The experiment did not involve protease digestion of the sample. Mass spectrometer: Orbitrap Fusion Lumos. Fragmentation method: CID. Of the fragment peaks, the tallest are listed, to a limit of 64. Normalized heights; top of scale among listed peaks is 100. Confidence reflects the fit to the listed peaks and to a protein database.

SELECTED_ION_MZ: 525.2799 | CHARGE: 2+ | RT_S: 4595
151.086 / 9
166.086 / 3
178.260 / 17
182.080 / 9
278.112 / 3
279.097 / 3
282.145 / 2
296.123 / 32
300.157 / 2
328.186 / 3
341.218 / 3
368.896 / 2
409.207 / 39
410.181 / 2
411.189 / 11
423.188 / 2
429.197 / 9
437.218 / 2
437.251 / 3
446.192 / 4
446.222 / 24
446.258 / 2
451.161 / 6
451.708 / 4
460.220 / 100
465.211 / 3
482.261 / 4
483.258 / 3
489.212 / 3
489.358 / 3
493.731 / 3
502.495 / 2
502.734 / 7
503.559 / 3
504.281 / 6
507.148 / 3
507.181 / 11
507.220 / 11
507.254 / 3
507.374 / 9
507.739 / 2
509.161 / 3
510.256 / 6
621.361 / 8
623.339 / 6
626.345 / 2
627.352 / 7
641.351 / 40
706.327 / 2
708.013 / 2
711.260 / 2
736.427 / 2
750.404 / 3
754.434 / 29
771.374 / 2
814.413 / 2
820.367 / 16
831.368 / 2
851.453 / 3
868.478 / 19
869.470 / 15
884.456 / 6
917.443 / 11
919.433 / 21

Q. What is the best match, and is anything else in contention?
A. EAVEVLLNY [99%]

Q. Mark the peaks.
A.
182.080 y1
278.112 y2-H2O
279.097 y2-NH3
282.145 b3-H2O
296.123 y2
300.157 b3
328.186 int VEV
341.218 int LLN
409.207 y3
411.189 b4-H2O
429.197 b4
504.281 y4-H2O
510.256 b5-H2O
621.361 y5
623.339 b6-H2O
641.351 b6
736.427 b7-H2O
750.404 y6
754.434 b7
851.453 b8-NH3
868.478 b8

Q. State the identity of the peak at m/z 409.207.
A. m/z 409.207 corresponds to y3, i.e. the last 3 residues (LNY), charge 1+.

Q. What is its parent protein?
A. Influenza virus NS1A-binding protein (IVNS1ABP, Q9Y6Y0), residues 81 to 89.